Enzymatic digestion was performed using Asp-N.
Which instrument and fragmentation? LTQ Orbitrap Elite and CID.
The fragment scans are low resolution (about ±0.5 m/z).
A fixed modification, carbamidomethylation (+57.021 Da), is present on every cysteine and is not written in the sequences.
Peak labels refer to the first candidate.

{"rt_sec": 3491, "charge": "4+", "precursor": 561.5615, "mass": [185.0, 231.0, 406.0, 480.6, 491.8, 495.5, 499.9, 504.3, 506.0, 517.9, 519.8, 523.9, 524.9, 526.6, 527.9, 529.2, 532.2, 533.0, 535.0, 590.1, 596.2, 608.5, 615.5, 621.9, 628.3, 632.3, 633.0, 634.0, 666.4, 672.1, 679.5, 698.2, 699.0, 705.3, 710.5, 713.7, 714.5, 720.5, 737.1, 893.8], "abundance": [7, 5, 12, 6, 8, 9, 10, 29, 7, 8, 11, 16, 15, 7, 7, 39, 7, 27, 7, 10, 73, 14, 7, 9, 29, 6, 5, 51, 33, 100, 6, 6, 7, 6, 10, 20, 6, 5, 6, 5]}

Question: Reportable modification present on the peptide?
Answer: Modifications to report: none.

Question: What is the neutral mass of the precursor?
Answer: In daltons, 2242.217, from (m/z − 1.00728) × 4.

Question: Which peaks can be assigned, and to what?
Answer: 608.5 = y10^2 | 406.0 = y10^3 | 737.1 = y12^2 +KE | 491.8 = y12^3 | 893.8 = y15^2 +TLV | 596.2 = y15^3 | 634.0 = y16^3 +L | 710.5 = y18^3 +DN | 231.0 = b2 +DD | 699.0 = b12^2 | 590.1 = y5 or y15-H2O^3 | 672.1 = y17^3 or b6

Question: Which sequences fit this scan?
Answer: DDNLTLVKEVRIKEEKAKD (0.99)

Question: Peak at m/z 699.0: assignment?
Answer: The annotation at m/z 699.0 is b12^2, which stands for the first 12 residues (DDNLTLVKEVRI), charge 2+.

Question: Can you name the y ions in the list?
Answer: y10, y12, y15, y16 and y18.

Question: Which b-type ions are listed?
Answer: b2 and b12.

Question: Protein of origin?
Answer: Putative nucleosome assembly protein C36B7.08c (SPBC36B7.08c, Q9HGN2), residues 106 to 124.